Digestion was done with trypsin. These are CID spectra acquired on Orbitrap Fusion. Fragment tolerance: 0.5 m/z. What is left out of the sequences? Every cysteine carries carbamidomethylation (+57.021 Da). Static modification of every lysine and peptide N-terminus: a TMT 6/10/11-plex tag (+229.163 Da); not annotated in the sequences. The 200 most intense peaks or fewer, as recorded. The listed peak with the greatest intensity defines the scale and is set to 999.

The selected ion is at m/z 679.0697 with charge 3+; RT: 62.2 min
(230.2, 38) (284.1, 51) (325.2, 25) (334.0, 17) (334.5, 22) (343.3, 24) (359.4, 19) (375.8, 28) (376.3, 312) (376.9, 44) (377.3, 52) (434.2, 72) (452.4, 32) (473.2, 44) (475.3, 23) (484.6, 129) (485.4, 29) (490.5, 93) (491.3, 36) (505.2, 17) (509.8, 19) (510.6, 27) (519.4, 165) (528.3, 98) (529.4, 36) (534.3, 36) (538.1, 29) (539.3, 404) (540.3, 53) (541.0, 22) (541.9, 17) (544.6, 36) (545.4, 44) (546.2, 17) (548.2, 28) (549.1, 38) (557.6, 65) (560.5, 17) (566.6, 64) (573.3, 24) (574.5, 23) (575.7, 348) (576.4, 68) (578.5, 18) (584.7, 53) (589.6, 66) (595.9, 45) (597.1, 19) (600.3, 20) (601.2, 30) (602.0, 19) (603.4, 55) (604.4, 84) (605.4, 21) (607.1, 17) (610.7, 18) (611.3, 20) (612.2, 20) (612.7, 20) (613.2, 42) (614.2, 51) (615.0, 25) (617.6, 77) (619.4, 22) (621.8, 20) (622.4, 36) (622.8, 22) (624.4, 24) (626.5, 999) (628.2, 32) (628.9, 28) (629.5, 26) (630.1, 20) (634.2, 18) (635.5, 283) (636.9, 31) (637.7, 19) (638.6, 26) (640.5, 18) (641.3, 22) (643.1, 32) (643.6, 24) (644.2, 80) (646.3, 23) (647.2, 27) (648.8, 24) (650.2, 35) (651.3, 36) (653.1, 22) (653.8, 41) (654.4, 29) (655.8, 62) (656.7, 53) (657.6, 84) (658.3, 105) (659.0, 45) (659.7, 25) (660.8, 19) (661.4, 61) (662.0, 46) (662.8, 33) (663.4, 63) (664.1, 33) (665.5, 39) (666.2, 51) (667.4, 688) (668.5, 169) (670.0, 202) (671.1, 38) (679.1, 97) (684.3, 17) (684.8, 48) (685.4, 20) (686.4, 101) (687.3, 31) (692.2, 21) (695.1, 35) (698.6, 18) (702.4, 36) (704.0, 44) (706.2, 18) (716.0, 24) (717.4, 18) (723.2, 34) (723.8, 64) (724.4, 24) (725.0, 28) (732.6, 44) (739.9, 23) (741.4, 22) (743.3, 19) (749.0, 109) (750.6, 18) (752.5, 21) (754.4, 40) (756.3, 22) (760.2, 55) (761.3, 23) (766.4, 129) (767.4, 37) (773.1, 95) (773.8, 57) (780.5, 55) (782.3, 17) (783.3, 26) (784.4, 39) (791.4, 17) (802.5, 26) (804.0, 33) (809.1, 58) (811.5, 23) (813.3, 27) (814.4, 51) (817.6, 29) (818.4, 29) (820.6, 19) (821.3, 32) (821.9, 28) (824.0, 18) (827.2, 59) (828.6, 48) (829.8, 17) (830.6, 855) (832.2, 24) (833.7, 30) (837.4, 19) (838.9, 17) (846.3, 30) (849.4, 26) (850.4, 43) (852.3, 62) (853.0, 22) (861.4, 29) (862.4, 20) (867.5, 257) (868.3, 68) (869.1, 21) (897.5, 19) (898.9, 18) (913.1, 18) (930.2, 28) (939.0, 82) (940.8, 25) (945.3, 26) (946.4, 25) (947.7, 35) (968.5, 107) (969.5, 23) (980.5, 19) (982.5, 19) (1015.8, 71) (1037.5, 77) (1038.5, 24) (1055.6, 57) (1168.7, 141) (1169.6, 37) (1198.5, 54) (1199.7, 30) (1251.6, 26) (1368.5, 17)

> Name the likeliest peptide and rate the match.
ILTEPNASITVQYK
Confidence: 99%
Runners-up: none in contention

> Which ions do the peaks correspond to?
343.3 = b1; 376.3 = y1; 484.6 = b7(2+); 519.4 = b8-H2O(2+); 528.3 = b8(2+); 539.3 = y2; 540.3 = y2 13C; 575.7 = b9-H2O(2+); 626.5 = b10-H2O(2+) or y9(2+); 635.5 = b10(2+); 667.4 = y3; 668.5 = y3 13C; 686.4 = b4; 687.3 = b4 13C; 749.0 = b12(2+); 766.4 = y4; 767.4 = y4 13C; 830.6 = b13(2+); 867.5 = y5; 868.3 = y5 13C; 968.5 = b7; 969.5 = b7 13C; 1055.6 = b8; 1168.7 = b9; 1169.6 = b9 13C